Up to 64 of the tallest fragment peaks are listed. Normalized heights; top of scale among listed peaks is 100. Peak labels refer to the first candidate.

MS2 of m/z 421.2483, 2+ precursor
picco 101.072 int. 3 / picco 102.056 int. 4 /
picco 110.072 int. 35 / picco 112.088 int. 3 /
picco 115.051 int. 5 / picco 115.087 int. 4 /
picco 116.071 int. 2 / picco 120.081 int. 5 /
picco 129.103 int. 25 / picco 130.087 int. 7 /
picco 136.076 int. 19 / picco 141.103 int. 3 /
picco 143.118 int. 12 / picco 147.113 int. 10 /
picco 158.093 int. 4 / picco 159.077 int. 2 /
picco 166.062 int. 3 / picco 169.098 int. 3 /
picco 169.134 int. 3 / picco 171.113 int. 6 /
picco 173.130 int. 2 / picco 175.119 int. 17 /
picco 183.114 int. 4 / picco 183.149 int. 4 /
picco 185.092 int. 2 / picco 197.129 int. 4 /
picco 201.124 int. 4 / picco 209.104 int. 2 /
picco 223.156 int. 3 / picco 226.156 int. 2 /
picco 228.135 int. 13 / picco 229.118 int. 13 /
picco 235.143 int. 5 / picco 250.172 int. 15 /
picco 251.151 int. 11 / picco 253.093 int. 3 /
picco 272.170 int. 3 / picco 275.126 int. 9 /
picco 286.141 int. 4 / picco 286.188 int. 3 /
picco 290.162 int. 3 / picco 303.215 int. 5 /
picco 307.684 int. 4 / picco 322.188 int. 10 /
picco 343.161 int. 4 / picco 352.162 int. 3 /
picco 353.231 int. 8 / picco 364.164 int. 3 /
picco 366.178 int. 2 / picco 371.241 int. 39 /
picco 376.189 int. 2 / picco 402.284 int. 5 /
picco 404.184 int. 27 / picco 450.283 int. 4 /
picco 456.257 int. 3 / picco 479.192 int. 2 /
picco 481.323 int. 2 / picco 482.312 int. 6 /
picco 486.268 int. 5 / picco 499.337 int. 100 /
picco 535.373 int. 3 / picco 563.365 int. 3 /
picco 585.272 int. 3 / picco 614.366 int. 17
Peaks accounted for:
- y1 +K, 147.11
- y2 +R, 303.22
- y3 +V, 402.28
- y4 +P, 499.34
- y4^2, 250.17
- y5 +D, 614.37
- y5^2, 307.68
- b2 +GG, 115.05
- b3 +L, 228.14
- b4 +D, 343.16
- y1-H2O, 129.10
- y1-NH3, 130.09
- y2-NH3, 286.19
- y4-H2O, 481.32
- y4-NH3, 482.31
- int(GLD), 286.14
- int(PVR), 353.23
- imm. R-NH3, 112.09
Match: GGLDPVRK (high)
PTMs: none
Molecular formula: C36H64N12O11
Error: +0.4 ppm
Matched intensity: 43%
Bond coverage: 6 of 7
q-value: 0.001
Protein: Large ribosomal subunit protein bL9m (mrpl50, Q7S054)
Location: 284-291
Protein's organism: Neurospora crassa
Cleavage: one end was not made by the enzyme

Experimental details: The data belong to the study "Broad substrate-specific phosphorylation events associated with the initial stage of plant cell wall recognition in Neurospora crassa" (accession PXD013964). Derived from Neurospora crassa. The proteins were cleaved with trypsin. Data were collected on Q Exactive.